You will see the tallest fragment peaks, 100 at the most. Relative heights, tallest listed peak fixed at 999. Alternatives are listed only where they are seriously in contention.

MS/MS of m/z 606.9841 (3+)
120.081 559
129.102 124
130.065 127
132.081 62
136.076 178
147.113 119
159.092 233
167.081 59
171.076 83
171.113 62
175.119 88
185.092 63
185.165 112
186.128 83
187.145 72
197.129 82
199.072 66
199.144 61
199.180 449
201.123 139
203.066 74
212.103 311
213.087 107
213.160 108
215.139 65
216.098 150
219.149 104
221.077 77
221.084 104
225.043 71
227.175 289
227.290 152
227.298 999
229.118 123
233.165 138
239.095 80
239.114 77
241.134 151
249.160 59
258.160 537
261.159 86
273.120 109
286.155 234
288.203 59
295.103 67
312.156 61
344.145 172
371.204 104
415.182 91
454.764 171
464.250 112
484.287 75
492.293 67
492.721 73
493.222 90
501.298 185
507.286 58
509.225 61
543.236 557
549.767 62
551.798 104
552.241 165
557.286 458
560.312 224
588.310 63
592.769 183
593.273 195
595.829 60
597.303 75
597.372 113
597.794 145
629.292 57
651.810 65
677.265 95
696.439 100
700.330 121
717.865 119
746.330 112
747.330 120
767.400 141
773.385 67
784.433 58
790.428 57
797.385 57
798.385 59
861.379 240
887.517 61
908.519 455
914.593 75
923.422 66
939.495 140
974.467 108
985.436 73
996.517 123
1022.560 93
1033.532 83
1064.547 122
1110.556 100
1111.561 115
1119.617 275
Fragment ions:
ion	m/z
y1+ +K	147.113
y3+ +SH	371.204
y4+ +L	484.287
y5+ +L	597.372
y6+ +V	696.439
y8+ +PD	908.519
y8++	454.764
y9+ +N	1022.560
y10+ +P	1119.617
y10++	560.312
y11++ +A	595.829
y13++ +ED	717.865
y14++ +V	767.400
b2+ +WV	286.155
b5+ +VED	629.292
b6+ +A	700.330
b7+ +P	797.385
y1-H2O+	129.102
y10-NH3++	551.798
a2+	258.160
internal-PDV	312.156
internal-VED	344.145
internal-VEDA	415.182
immonium W	159.092
b7+ isotope	798.385
Top candidate: WVVEDAPNPDVLLSHK (0.99)
Formula: C83H127N21O25 | Calculated mass: 1817.9312 Da | Precursor mass error: -0.4 ppm | Matched intensity: 27% | Cleavages seen: 11 of 15 | Precursor neutral mass: 1817.930 Da | Residues whose order the peaks leave open: W1-V2, E4-D5, P9-D10, S14-H15

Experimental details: The biological source of the sample is Homo sapiens. The digesting enzyme was trypsin. Peptides were fragmented with HCD and the spectra were recorded on Orbitrap Exploris 480.